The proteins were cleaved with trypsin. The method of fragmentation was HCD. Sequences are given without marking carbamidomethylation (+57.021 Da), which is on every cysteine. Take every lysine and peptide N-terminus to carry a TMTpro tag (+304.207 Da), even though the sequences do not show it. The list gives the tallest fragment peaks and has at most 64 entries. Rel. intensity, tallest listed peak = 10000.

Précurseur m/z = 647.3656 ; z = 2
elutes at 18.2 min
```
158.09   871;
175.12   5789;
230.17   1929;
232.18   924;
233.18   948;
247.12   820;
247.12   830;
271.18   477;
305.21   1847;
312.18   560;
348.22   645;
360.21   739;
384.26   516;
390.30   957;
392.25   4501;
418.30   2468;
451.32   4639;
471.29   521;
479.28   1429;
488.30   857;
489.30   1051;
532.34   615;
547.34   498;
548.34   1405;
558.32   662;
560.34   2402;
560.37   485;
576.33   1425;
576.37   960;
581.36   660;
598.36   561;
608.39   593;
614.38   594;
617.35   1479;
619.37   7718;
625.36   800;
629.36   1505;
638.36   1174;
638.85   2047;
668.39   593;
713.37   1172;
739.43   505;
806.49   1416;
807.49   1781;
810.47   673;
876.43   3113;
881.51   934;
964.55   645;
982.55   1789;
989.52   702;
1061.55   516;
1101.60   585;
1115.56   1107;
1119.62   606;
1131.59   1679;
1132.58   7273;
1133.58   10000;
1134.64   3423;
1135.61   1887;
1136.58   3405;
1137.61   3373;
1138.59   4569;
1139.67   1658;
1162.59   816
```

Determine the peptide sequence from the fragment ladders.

Precursor m/z 647.3656, charge 2+, neutral mass 1292.717 Da.

y ladder (C-terminus first), start = water + proton (19.018):
y1 175.12: +156.10 = R
y2 312.18: +137.06 = H
y? 713.37: +401.19 = an open gap
y? 876.43: +163.06 = Y
From the final y ion to the whole peptide (MH+): 417.29 = L/I with the terminal +304.21

b-ion ladder, read starting at the N-terminus, from a single proton (1.007):
b1 418.30: +417.29 = L/I with the terminal +304.21
b2 581.36: +163.06 = Y
b3 668.39: +87.03 = S
b4 739.43: +71.04 = A
b5 810.47: +71.04 = A
b6 881.51: +71.04 = A
b7 982.55: +101.04 = T
b8 1119.62: +137.07 = H
How far from the last b ion to MH+ minus water? 156.09 = R

The match is the peptide LYSAAATHR. Its calculated mass is 1292.716 Da. The masses do not tell L from I, so that choice is not read from the ladders.

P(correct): 0.99
Peaks accounted for: 158.09 y1-NH3, 175.12 y1, 305.21 whole tag, 312.18 y2, 390.30 a1, 418.30 b1, 581.36 b2, 638.36 p-H2O^2+, 638.85 p-NH3^2+, 668.39 b3, 713.37 y7, 739.43 b4, 810.47 b5, 876.43 y8, 881.51 b6, 964.55 b7-H2O, 982.55 b7, 1101.60 b8-H2O, 1119.62 b8